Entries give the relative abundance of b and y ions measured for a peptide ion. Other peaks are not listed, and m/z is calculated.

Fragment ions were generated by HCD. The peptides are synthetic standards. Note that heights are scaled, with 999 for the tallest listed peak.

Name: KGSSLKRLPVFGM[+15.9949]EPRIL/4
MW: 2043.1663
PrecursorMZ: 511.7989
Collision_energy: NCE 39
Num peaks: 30
132.102 61 y1
186.124 24 b2
201.127 9 b6 3+
245.186 19 y2
249.674 61 y4 2+
273.156 9 b3
360.188 9 b4
379.238 27 b7 2+
387.713 6 y6 2+
401.287 59 y3
424.259 6 b12 3+
435.780 32 b8 2+
473.271 13 b13 3+
473.272 13 b5
484.306 62 b9 2+
498.340 999 y4
533.840 108 b10 2+
600.670 12 b16 3+
607.374 25 b11 2+
627.382 181 y5
635.885 150 b12 2+
638.365 12 b17 3+
709.403 9 b13 2+
722.411 6 y12 2+
757.468 11 b7
774.418 39 y6
831.439 66 y7
870.552 12 b8
967.605 6 b9
978.508 12 y8

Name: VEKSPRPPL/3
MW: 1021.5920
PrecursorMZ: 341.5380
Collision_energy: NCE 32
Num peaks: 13
132.102 104 y1
222.626 15 b4 2+
229.118 199 b2
229.155 384 y2
290.184 68 y5 2+
326.207 454 y3
349.203 209 b6 2+
397.730 270 b7 2+
444.245 84 b4
482.309 167 y4
579.361 808 y5
666.393 999 y6
697.399 79 b6

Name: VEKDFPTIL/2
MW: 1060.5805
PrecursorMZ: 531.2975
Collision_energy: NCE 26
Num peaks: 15
132.102 330 y1
229.118 157 b2
245.186 344 y2
346.234 16 y3
357.213 17 b3
358.684 61 b6 2+
409.208 194 b7 2+
465.750 126 b8 2+
472.240 50 b4
619.309 231 b5
716.361 49 b6
817.409 999 b7
833.477 299 y7
930.493 408 b8
962.519 140 y8

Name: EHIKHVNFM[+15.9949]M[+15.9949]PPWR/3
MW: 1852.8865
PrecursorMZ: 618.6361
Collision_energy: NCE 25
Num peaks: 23
175.119 239 y1
267.109 569 b2
278.156 204 y4 2+
351.673 89 y5 2+
380.193 207 b3
425.191 77 y6 2+
429.733 161 b7 2+
458.251 116 y3
498.725 193 y7 2+
503.267 205 b8 2+
508.288 85 b4
555.304 879 y4
555.747 152 y8 2+
576.785 248 b9 2+
650.302 199 b10 2+
673.810 379 y10 2+
702.339 307 y5
737.858 426 y11 2+
744.415 113 b6
794.400 999 y12 2+
849.375 327 y6
996.443 275 y7
1110.486 197 y8